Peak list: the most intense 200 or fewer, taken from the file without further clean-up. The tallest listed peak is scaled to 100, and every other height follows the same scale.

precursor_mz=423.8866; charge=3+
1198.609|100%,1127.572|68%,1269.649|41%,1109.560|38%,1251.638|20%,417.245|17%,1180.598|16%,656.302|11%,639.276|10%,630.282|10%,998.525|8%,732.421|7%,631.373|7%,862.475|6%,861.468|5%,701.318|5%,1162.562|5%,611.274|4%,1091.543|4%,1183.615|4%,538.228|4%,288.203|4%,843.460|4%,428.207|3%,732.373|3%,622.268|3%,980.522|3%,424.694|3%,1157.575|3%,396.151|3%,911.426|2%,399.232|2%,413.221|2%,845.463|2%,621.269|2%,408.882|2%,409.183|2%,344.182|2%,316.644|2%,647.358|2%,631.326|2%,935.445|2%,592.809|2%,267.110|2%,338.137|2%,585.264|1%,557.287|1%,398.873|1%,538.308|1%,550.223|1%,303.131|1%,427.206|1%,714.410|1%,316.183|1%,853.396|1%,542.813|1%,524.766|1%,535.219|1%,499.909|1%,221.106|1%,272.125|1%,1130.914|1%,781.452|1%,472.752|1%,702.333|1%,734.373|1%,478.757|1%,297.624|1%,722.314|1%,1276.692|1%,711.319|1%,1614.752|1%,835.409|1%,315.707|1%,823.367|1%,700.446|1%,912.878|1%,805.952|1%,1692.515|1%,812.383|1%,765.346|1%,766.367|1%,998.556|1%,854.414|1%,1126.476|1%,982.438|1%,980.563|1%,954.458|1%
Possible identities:
1) AAEHETK(+86.04)ELR - strong
Modified residues: hydroxyisobutyrylation on K7; Molecular formula: C53H88N16O20; Monoisotopic mass: 1268.6361 Da; Mass error: +1.5 ppm; Matched intensity: 74%; Backbone bonds with an ion: 8 of 9; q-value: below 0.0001; Protein match: Equilibrative nucleobase transporter 1 (Slc43a3, A2AVZ9); Neutral mass: 1268.638 Da
Labelled peaks: [(267.11, "internal-EH"), (272.13, "b3"), (288.20, "y2"), (344.18, "internal-K(+86.04)E"), (396.15, "internal-EHE"), (399.23, "y3-H2O"), (409.18, "b4"), (417.25, "y3"), (427.21, "b7++"), (538.23, "b5"), (611.27, "a6"), (621.27, "b6-H2O"), (631.37, "y4"), (639.28, "b6"), (714.41, "y5-H2O"), (732.42, "y5"), (835.41, "b7-H2O"), (843.46, "y6-H2O"), (853.40, "b7"), (861.47, "y6"), (862.48, "y6 13C"), (954.46, "a8"), (980.52, "y7-H2O"), (982.44, "b8"), (998.53, "y7"), (1109.56, "y8-H2O"), (1127.57, "y8"), (1180.60, "y9-H2O"), (1198.61, "y9"), (1269.65, "precursor")]

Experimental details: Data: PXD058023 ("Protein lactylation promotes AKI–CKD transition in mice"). The sample material stems from Mus musculus. Sample details: material: kidney. Proteolytic enzyme: trypsin. Instrument: timsTOF Pro. The software merged each recognised isotope cluster into one peak at charge 1.